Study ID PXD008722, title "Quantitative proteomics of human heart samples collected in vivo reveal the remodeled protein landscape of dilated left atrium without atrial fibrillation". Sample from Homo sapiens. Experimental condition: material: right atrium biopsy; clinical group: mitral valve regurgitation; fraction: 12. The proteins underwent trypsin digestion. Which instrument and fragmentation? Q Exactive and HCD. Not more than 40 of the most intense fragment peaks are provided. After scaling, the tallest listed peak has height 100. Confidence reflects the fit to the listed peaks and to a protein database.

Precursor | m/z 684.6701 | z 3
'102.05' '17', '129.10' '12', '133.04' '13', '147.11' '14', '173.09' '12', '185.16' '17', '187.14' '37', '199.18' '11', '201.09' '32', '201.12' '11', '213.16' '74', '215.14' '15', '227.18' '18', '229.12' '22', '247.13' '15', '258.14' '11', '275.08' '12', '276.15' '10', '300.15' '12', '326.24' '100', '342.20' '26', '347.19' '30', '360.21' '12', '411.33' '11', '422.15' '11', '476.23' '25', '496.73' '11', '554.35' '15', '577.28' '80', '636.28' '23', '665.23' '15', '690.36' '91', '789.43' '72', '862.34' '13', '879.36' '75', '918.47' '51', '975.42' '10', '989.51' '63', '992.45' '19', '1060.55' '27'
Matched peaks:
102.05,imm E
129.10,y1-H2O
133.04,imm C(cam)
147.11,y1
173.09,AE-CO internal
185.16,VI-CO internal
187.14,a2
201.09,AE internal
201.12,DL-CO internal
213.16,VI internal
215.14,b2
229.12,DL internal
258.14,y2-H2O
275.08,C(+57.02)N internal
276.15,y2
300.15,DLA internal
342.20,EVI internal
347.19,y3
422.15,C(+57.02)NF internal
476.23,y4
577.28,y5
636.28,b5
690.36,y6
789.43,y7
862.34,b8-NH3
879.36,b8
918.47,y8
975.42,b9-NH3
989.51,y9
992.45,b9
1060.55,y10
Leading candidate: TLC(+57.02)NFAGDLAAEVITEAEK, high, 99%
Mods: carbamidomethylation on C3; Molecular formula: C88H142N22O32S; Calculated monoisotopic mass: 2050.9881 Da; Share of listed intensity explained: 82%; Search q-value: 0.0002; Taxon: Homo sapiens